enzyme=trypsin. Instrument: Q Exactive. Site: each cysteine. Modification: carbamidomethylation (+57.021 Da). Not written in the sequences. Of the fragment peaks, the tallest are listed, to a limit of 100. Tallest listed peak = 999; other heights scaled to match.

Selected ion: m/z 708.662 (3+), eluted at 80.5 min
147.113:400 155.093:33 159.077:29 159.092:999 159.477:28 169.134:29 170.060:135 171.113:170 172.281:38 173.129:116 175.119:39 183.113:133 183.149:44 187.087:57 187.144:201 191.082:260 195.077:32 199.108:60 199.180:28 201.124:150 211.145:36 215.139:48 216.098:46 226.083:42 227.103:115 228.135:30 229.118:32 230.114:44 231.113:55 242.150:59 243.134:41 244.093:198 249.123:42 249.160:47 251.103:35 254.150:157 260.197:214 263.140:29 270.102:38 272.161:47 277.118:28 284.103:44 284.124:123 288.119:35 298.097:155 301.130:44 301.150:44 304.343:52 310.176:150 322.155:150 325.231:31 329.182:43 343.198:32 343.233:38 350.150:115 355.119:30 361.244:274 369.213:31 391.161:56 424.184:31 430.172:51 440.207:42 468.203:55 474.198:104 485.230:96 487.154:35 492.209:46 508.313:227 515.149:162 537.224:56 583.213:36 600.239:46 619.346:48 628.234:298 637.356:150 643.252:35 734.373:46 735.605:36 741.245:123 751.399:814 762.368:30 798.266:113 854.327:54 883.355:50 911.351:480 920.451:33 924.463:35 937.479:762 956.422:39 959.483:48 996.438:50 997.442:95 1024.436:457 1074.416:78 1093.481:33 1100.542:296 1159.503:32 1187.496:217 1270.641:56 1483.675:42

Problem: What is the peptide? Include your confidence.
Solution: IGCHCPEGLYWNEFTLK
Estimated confidence: 99%
Alternatives: n/a

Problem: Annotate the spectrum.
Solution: 159.092 -> imm(W) | 751.399 -> y6 | 937.479 -> y7 | 911.351 -> b8 | 1024.436 -> b9 | 147.113 -> y1 | 628.234 -> b5 | 1100.542 -> y8 | 361.244 -> y3 | 508.313 -> y4 | 1187.496 -> b10 | 260.197 -> y2 | 187.144 -> int. TL-CO | 244.093 -> int. NE | 171.113 -> b2 | 515.149 -> int. GCHC | 298.097 -> int. CH | 322.155 -> int. YW-CO | 310.176 -> y5-H2O^2+ | 637.356 -> y5 | 284.124 -> int. PEG | 227.103 -> int. PE | 350.150 -> int. YW | 997.442 -> y16-NH3^2+ | 199.108 -> int. PE-CO | 1270.641 -> y10 | 391.161 -> int. NEF | 468.203 -> b4 | 231.113 -> int. FT-H2O | 854.327 -> b7 | 430.172 -> int. WNE | 883.355 -> a8 | 996.438 -> a9 | 619.346 -> y5-H2O | 215.139 -> int. TL | 734.373 -> y6-NH3 | 216.098 -> int. NE-CO | 600.239 -> a5 | 492.209 -> int. NEFT | 301.130 -> int. WN | 440.207 -> a4 | 226.083 -> int. NE-H2O | 249.123 -> int. FT | 270.102 -> int. CH-CO | 343.233 -> y3-H2O | 920.451 -> y7-NH3 | 1159.503 -> a10 | 355.119 -> int. GCH | 277.118 -> int. EF

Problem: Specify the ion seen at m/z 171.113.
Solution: m/z: 171.113 | Ion: b2 | Description: the first 2 residues (IG), charge 1+

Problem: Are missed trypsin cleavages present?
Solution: No.

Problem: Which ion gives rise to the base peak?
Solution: The peak at m/z 159.092 is imm(W): the immonium ion of tryptophan.